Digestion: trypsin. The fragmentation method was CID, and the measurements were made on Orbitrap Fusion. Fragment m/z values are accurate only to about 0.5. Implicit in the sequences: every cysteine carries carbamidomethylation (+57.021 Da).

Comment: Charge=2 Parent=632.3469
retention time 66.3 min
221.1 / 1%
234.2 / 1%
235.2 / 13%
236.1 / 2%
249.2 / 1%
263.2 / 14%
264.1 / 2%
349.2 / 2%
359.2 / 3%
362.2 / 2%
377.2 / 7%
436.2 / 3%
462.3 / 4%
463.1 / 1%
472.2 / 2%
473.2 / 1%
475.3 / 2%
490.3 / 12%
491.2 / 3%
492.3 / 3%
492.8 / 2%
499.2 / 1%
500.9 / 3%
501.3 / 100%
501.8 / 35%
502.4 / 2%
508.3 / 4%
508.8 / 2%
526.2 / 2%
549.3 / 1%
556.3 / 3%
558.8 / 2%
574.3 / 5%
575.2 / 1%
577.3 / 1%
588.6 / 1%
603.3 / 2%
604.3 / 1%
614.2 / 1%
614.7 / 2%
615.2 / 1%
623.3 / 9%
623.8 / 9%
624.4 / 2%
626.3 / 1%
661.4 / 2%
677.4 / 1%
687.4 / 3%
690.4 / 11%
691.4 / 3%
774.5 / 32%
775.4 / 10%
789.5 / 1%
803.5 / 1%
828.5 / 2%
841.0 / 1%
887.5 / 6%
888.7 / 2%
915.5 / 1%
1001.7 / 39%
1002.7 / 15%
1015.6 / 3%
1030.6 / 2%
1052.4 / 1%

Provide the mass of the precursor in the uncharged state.
Applying (m/z − 1.00728) × 2 yields 1262.679 Da.

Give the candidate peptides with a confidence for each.
1. YVPTISQLQSK, near certain

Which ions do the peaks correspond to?
a(2) (235.2) | b(2) (263.2) | y(4) (475.3) | y(9)-H2O^2 (492.3) | y(9)^2 (501.3) | b(5)-H2O (556.3) | b(5) (574.3) | b(5) M+1 (575.2) | prec-H2O^2 (623.3) | y(6) (690.4) | y(6) M+1 (691.4) | y(8)-NH3 (887.5) | y(8)-NH3 M+1 (888.7) | y(9) (1001.7) | y(9) M+1 (1002.7)

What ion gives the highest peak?
That's y(9)^2 at m/z 501.3, in other words the last 9 residues (PTISQLQSK), charge 2+.